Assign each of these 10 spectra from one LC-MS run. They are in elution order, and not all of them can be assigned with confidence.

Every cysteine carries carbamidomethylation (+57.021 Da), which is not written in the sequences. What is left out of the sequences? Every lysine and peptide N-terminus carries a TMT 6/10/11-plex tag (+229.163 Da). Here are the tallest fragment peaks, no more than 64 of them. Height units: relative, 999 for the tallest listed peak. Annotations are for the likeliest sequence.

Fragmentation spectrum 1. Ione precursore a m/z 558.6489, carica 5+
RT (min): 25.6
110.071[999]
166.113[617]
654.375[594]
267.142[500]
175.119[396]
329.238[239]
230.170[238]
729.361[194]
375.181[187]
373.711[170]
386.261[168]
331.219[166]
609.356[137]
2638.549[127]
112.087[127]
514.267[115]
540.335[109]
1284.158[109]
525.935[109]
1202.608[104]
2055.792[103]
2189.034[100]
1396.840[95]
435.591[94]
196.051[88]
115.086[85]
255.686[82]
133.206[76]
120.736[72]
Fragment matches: imm(H) (110.071); y2++ (166.113); b5 (654.375); y4++ (267.142); y1 (175.119); b1 (329.238); whole tag (230.170); y6++ (375.181); b2 (386.261); y2 (331.219); imm(R-NH3) (112.087); b4 (540.335)
Ranking: {"VGPGNHGTEGSGGERHS[Phospho]DTDSDRR": 0.35, "VGPGNHGTEGS[Phospho]GGERHSDTDSDRR": 0.30, "VGPGNHGT[Phospho]EGSGGERHSDTDSDRR": 0.25}
Same sequence; the site is what is uncertain.
Protein's organism: Homo sapiens

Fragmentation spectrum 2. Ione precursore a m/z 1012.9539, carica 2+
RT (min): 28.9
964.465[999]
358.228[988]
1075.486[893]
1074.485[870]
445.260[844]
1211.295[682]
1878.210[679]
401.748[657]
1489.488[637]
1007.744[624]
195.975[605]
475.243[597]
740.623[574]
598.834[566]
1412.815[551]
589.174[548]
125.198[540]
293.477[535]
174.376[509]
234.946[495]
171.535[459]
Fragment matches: b1 (358.228); y14 isotope (1075.486); y14 (1074.485); b2 (445.260)
Ranking: {"QSAGPNS[Phospho]PTGGGGGGGSGGTR": 0.60}

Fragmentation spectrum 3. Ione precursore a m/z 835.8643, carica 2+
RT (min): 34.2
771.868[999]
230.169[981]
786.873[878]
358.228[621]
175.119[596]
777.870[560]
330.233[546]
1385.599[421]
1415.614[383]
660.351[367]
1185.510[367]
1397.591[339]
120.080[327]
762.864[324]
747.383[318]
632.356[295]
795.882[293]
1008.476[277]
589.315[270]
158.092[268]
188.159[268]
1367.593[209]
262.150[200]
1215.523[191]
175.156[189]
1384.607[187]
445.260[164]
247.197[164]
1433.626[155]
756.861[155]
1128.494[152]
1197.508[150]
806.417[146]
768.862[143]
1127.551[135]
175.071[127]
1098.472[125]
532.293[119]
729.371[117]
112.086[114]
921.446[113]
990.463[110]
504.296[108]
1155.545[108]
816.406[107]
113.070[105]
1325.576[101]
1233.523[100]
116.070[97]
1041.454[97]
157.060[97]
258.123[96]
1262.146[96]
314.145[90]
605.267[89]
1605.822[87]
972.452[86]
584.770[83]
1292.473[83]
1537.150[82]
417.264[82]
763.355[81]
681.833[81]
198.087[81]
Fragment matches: whole tag (230.169); parent-H3PO4++ (786.873); b1 (358.228); y1 (175.119); a1 (330.233); b5 (660.351); imm(F) (120.080); b6 (747.383); a5 (632.356); b9 (1008.476); b4 (589.315); y1-NH3 (158.092); y2 (262.150); y13-H3PO4 (1215.523); b2 (445.260); y12-H3PO4 (1128.494); a10 (1127.551); internal-SS (175.071); b3 (532.293); b6-H2O (729.371); imm(R-NH3) (112.086); b8 (921.446); b9-H2O (990.463); a3 (504.296); b10 (1155.545); b7-H2O (816.406); y11-H3PO4 (1041.454); internal-SS-H2O (157.060); a2 (417.264)
Ranking: {"QSSGASSSSFSS[Phospho]SR": 0.65, "QSSGASSSSFS[Phospho]SSR": 0.25, "QSSGASSSSFSSS[Phospho]R": 0.05}
Same sequence; the site is what is uncertain.
Protein's organism: Homo sapiens

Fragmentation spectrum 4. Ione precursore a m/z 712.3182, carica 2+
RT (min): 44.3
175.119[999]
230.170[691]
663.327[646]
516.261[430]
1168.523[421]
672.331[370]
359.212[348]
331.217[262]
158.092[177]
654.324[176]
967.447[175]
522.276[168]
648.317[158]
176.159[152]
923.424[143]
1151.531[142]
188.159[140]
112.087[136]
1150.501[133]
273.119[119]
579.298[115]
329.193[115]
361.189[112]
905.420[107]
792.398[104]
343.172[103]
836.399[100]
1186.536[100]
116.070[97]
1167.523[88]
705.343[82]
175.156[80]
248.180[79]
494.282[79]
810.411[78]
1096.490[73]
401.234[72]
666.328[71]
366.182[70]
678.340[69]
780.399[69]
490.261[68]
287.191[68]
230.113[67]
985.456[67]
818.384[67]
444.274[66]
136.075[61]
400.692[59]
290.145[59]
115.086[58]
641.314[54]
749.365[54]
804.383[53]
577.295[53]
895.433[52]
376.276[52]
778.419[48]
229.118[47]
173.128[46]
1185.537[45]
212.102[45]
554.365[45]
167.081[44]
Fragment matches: y1 (175.119); whole tag (230.170); parent-H3PO4++ (663.327); b1 (359.212); a1 (331.217); y1-NH3 (158.092); y9-H3PO4 (967.447); b2 (522.276); b4-H3PO4 (648.317); b7-H3PO4 (923.424); b9-H3PO4 (1151.531); imm(R-NH3) (112.087); y2-NH3 (273.119); b3 (579.298); b6-H3PO4 (836.399); a2 (494.282); y6 (678.340); y4 (490.261); imm(Y) (136.075); y2 (290.145); b5-H3PO4 (749.365); y8-H3PO4 (804.383); y5 (577.295); internal-ID (229.118)
Ranking: {"EYGS[Phospho]TSSIDR": 0.60, "EYGST[Phospho]SSIDR": 0.30, "EYGSTS[Phospho]SIDR": 0.05}
Same sequence; the site is what is uncertain.
Protein's organism: Homo sapiens

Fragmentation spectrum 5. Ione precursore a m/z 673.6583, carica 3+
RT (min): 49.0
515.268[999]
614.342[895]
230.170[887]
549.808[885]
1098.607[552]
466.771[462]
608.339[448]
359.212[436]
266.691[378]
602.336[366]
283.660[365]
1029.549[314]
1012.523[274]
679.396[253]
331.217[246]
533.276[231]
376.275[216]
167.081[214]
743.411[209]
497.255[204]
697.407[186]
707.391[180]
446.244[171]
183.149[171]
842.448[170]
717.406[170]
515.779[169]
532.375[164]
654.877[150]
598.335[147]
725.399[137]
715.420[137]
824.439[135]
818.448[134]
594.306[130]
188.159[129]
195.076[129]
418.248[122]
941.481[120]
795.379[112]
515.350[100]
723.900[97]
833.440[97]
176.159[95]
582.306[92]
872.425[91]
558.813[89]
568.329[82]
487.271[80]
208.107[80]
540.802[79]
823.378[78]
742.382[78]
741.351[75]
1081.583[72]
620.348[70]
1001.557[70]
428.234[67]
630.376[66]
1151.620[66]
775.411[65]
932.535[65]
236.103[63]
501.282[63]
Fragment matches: b3-H3PO4 (515.268); whole tag (230.170); y8-H3PO4++ (549.808); y8-H3PO4 (1098.607); y6++ (466.771); b1 (359.212); y2++ (266.691); a1 (331.217); y1 (376.275); b2 (446.244); y4-NH3 (717.406); y2 (532.375); y10-H3PO4++ (654.877); b5-H3PO4 (725.399); y5-NH3 (818.448); y5++ (418.248); a5 (795.379); y2-NH3 (515.350); b5 (823.378); y7-H3PO4 (1001.557); b2-H2O (428.234); y3-NH3 (630.376); y6 (932.535); y7-H3PO4++ (501.282)
Ranking: {"ESS[Phospho]PIPS[Phospho]PTSDRK": 0.99}
Modified residues: phosphorylation on S3 and phosphorylation on S7 | Chemical formula: C74[13C]8H139N19[15N]2O33P2 | Cleavages seen: 7 of 12 | Protein's organism: Homo sapiens | Order taken from the database: S3-I5, P6-S7, T9-D11

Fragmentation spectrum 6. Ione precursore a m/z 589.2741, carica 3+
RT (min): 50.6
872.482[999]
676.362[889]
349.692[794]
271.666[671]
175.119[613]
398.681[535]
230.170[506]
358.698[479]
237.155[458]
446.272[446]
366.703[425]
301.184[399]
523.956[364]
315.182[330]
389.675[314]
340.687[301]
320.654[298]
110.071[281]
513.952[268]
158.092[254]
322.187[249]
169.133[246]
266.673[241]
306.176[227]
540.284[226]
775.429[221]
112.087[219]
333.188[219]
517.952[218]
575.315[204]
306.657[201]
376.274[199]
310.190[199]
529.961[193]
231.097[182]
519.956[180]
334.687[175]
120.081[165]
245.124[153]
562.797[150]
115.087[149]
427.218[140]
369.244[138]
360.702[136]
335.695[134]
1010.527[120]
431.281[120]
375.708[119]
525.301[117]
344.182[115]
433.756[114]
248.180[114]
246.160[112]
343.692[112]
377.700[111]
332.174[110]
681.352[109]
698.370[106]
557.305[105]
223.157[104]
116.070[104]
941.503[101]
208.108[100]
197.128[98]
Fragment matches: y8 (872.482); y6 (676.362); b3-H3PO4++ (271.666); y1 (175.119); b5-H3PO4++ (398.681); whole tag (230.170); b2++ (237.155); y4 (446.272); b3++ (320.654); y1-NH3 (158.092); y7 (775.429); imm(R-NH3) (112.087); y3 (333.188); y5 (575.315); y2-NH3 (245.124); internal-PVTE (427.218); internal-TEL (344.182); y5-H2O (557.305); y9-H3PO4 (941.503)
Ranking: {"SRS[Phospho]SS[Phospho]PVTELASR": 0.90}
Modified residues: phosphorylation on S3 and phosphorylation on S5 | Chemical formula: C63[13C]4H119N20[15N]O30P2 | Cleavages seen: 9 of 12 | Protein's organism: Homo sapiens | Order taken from the database: S1-R2, S4-S5, A11-S12

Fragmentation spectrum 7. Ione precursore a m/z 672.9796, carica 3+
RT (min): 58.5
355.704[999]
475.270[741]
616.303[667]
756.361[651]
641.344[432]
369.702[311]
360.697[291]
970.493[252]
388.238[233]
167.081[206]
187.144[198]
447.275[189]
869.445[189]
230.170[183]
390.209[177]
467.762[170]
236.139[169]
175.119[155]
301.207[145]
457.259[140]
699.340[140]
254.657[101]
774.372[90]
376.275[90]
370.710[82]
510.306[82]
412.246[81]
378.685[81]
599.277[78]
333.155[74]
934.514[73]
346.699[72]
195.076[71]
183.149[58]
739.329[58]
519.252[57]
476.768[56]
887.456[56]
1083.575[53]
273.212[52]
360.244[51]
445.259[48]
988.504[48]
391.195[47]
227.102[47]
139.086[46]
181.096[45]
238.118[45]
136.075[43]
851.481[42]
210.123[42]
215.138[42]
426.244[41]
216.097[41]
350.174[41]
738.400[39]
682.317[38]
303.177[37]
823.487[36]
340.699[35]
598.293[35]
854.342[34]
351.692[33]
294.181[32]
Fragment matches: b3 (475.270); y5 (616.303); y7-H3PO4 (756.361); b5-H3PO4 (641.344); y9-H3PO4 (970.493); b2 (388.238); internal-LT-CO (187.144); a3 (447.275); y8-H3PO4 (869.445); whole tag (230.170); y3 (390.209); y1 (175.119); b1 (301.207); b3-H2O (457.259); y6-H3PO4 (699.340); y7-H3PO4++ (378.685); y5-NH3 (599.277); y4 (519.252); y10-H3PO4 (1083.575); a1 (273.212); a2 (360.244); internal-PE (227.102); b7-H3PO4 (851.481); internal-LT (215.138); internal-SQ (216.097); y6-H3PO4++ (350.174); b6-H3PO4 (738.400); y2 (303.177); y5-H2O (598.293); y7 (854.342)
Ranking: {"ASSPS[Phospho]PLTIGT[Phospho]PESQR": 0.98}
Modified residues: phosphorylation on S5 and phosphorylation on T11 | Chemical formula: C76[13C]4H136N21[15N]O34P2 | Cleavages seen: 9 of 15 | Protein's organism: Homo sapiens | Order taken from the database: P4-I9, G10-T11

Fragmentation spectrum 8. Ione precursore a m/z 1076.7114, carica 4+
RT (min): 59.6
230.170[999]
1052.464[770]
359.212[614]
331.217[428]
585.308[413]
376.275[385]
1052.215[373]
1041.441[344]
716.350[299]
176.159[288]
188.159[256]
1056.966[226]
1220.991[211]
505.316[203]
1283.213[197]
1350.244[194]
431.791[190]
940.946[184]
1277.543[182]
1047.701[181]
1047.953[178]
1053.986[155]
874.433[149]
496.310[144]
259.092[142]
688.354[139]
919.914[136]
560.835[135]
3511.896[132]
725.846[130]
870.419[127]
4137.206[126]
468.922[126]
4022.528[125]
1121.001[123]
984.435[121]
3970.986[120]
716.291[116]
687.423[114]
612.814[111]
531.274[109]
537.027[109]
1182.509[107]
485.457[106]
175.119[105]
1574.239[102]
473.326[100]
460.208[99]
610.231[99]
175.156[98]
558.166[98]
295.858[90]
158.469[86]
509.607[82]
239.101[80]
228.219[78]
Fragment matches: whole tag (230.170); parent-H3PO4++++ isotope (1052.464); b1 (359.212); y4+++ (331.217); b3 (585.308); y1 (376.275); parent-H3PO4++++ (1052.215); b16-H3PO4++ (1041.441); b4 (716.350); b19-H3PO4++ (1220.991); y2 (505.316); y3++ (431.791); y11++ (940.946); y13-H2O++ (1053.986); y10-H2O++ (874.433); y4++ (496.310); internal-EE (259.092); a4 (688.354); y5++ (560.835); b11-H3PO4++ (725.846); b6 (870.419)
Ranking: {"EPEMPGPREES[Phospho]EEEEDEDDEEEEEEEKEK": 0.90}
Modified residues: phosphorylation on S11 | Chemical formula: C164[13C]12H271N37[15N]3O80PS | Cleavages seen: 10 of 28 | Protein's organism: Homo sapiens | Order taken from the database: P2-E3, P5-G6, P7-D18, D19-E24

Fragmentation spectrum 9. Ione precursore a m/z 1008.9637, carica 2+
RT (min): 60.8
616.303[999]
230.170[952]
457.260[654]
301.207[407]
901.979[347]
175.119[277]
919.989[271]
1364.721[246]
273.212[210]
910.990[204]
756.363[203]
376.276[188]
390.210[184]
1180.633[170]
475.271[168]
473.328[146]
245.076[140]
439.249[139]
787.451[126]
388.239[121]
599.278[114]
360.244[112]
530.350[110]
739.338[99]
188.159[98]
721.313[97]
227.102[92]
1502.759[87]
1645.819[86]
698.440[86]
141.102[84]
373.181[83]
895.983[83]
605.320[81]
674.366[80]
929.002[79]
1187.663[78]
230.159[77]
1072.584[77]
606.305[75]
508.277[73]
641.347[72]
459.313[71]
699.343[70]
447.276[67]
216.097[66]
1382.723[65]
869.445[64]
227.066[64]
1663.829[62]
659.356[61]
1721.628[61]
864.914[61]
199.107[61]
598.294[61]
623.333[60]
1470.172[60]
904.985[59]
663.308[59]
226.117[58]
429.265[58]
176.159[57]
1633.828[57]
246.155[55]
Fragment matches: y5 (616.303); whole tag (230.170); b3-H3PO4 (457.260); b1 (301.207); y1 (175.119); y13-H3PO4 (1364.721); a1 (273.212); y7-H3PO4 (756.363); y3 (390.210); y11-H3PO4 (1180.633); b2 (388.239); y5-NH3 (599.278); a2 (360.244); b5-H2O (721.313); internal-PE (227.102); y3-NH3 (373.181); b5-H3PO4 (641.347); y6-H3PO4 (699.343); internal-SQ (216.097); y8-H3PO4 (869.445); internal-PE-CO (199.107); y5-H2O (598.294); internal-PLTIGT[Phospho] (663.308)
Ranking: {"ASS[Phospho]PSPLTIGT[Phospho]PESQR": 0.65, "ASSPS[Phospho]PLTIGT[Phospho]PESQR": 0.35}
Same sequence; the site is what is uncertain.
Protein's organism: Homo sapiens

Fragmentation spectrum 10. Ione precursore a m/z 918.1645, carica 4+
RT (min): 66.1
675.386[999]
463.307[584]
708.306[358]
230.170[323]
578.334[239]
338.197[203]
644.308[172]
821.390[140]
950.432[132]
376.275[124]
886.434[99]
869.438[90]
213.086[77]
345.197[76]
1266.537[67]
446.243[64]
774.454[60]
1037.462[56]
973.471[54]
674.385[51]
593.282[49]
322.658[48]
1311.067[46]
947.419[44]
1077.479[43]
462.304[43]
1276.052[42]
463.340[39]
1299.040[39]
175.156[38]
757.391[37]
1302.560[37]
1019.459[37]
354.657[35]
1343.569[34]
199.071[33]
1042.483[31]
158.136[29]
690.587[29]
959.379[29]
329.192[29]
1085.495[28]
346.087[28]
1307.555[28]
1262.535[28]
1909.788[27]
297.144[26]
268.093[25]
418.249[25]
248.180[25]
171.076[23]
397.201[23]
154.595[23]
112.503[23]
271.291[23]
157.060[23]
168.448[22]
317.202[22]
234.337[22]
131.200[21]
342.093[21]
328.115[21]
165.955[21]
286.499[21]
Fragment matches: y4 (675.386); y2 (463.307); b4 (708.306); whole tag (230.170); y3 (578.334); y4++ (338.197); b4-CH4SO (644.308); b5 (821.390); b6 (950.432); y1 (376.275); b6-CH4SO (886.434); internal-PD (213.086); b1 (345.197); b2 (446.243); y5 (774.454); b7 (1037.462); b7-CH4SO (973.471); b3 (593.282); b5-CH4SO (757.391); b7-H2O (1019.459); y4-H2O++ (329.192); internal-DDD (346.087); b19-H3PO4++ (1307.555); a2 (418.249); a1 (317.202)
Ranking: {"DTM[Oxidation]DLESSS[Phospho]SEEEKEDDDDALVPDSK": 0.40, "DTM[Oxidation]DLESS[Phospho]SSEEEKEDDDDALVPDSK": 0.30, "DTM[Oxidation]DLESSSS[Phospho]EEEKEDDDDALVPDSK": 0.30}
Same sequence; the site is what is uncertain.
Protein's organism: Homo sapiens

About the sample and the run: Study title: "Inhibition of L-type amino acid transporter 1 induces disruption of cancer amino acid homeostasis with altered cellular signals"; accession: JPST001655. Sample: Homo sapiens. The protease used was trypsin. What were the spectra measured on? Q Exactive.